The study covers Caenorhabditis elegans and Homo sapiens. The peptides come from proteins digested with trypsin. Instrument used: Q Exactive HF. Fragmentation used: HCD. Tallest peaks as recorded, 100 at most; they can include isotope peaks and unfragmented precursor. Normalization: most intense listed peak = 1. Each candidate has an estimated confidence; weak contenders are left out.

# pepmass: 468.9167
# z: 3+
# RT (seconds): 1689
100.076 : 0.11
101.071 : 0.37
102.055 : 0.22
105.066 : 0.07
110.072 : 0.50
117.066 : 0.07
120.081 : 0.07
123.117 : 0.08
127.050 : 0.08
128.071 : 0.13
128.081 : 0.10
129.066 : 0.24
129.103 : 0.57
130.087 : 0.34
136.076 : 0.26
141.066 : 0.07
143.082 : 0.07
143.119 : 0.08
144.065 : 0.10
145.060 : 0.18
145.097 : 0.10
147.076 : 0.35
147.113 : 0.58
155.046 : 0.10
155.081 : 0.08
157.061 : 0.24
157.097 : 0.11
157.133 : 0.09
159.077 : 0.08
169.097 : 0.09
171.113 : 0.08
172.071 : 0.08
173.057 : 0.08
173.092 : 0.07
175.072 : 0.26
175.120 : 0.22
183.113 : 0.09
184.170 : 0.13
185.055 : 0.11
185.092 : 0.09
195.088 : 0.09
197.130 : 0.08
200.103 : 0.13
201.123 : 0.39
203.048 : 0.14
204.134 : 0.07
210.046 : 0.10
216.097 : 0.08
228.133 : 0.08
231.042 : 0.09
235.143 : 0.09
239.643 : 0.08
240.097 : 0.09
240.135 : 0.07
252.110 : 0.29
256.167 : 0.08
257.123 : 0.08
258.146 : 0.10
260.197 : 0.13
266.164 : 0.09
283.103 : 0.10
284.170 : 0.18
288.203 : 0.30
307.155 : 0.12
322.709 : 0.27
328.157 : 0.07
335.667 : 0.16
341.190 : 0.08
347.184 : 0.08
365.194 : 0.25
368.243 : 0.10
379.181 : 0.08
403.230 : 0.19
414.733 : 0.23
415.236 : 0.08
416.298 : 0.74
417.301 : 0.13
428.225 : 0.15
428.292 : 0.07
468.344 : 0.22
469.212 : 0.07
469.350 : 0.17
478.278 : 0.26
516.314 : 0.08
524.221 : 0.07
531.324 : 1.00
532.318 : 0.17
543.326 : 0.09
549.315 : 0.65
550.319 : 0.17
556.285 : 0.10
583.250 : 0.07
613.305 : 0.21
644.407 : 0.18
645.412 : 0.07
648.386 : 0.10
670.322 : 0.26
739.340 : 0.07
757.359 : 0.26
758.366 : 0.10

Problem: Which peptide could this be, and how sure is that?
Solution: HNLIAVSGGGASGHK
Match probability: 99%
Alternative assignments: none

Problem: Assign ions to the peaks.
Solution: 110.07 (imm H), 129.10 (y1-18), 130.09 (y1-17), 147.11 (y1), 172.07 (int GGG), 216.10 (int GAS), 239.64 (b4^2), 240.14 (int AVS-18), 252.11 (b2), 258.15 (int AVS), 266.16 (y2-18), 284.17 (y2), 307.16 (y7^2), 335.67 (y8^2), 341.19 (y3), 347.18 (b3-18), 365.19 (b3), 379.18 (y9^2), 428.23 (y4), 478.28 (b4), 549.32 (b5), 550.32 (b5 isotope), 556.29 (y6), 613.31 (y7), 648.39 (b6), 670.32 (y8), 739.34 (y9-18), 757.36 (y9), 758.37 (y9 isotope)